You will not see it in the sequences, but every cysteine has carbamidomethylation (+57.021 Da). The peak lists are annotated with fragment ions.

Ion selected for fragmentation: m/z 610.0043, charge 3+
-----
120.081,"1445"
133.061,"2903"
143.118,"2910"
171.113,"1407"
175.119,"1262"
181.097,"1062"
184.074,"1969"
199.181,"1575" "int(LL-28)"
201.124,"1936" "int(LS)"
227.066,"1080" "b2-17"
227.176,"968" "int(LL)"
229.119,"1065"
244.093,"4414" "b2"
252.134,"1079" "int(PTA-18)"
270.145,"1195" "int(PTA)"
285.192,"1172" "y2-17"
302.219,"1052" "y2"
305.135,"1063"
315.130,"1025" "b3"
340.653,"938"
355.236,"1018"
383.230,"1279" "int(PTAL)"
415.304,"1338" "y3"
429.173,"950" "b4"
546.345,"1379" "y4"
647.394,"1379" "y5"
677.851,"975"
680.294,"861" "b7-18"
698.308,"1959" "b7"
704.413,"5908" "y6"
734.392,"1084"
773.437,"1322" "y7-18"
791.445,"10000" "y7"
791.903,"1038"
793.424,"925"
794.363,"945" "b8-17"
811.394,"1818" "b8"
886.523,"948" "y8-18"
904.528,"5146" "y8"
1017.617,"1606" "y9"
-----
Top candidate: DQANPTALLLSGTMLLR(me)
Certainty: 50%
Observed mass: 1826.991 Da

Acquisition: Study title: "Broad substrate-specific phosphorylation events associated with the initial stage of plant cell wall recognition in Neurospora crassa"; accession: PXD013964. The sample was prepared from Neurospora crassa. Experimental condition: strain: FGSC 2489; genotype: wild type; medium: Vogel's salts, pre-grown on 2% sucrose; treatment: D-galacturonic acid + L-rhamnose; dose: 1 mM each; time: 2 minute. enzyme=trypsin. Instrument = Q Exactive.